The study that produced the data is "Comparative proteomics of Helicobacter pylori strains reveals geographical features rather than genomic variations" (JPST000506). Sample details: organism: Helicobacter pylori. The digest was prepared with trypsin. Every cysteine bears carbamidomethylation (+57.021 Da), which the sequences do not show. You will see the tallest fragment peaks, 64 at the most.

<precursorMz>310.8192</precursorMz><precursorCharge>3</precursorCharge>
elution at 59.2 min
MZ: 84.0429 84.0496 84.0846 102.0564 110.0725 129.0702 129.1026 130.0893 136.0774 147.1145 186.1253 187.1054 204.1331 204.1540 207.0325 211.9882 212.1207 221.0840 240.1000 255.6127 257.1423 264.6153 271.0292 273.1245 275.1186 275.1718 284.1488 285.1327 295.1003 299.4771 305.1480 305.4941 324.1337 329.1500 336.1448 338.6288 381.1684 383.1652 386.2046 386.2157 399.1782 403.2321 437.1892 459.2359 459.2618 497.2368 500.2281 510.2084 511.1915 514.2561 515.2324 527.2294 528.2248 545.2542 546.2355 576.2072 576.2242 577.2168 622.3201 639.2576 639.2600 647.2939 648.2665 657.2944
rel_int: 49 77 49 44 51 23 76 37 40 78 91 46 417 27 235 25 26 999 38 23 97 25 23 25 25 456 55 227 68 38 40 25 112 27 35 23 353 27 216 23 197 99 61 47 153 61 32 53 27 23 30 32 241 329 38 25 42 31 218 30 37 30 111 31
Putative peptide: HFNEQAGK (confidence 99%)
Mods: none; Theoretical neutral mass: 929.4355 Da; Mass error: +0.3 ppm; Cleavages seen: 6 of 7; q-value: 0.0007; Species: Helicobacter pylori; Precursor neutral mass: 929.436 Da; Stretches of unproven order: H1-F2
What each peak is: y1+ (147.1145); y2+ (204.1331); y3+ (275.1718); y4+ (403.2321); b2+ (285.1327); b3+ (399.1782); b4+ (528.2248); b4++ (264.6153); y1-H2O+ (129.1026); y2-H2O+ (186.1253); y2-NH3+ (187.1054); y4-NH3+ (386.2046); y5-H2O+ (514.2561); b3-H2O+ (381.1684); b4-H2O+ (510.2084); b4-NH3+ (511.1915); b4-H2O++ (255.6127); b5-NH3+ (639.2576); a2+ (257.1423); a4+ (500.2281); p-NH3+++ (305.1480); immonium E (102.0564); immonium H (110.0725)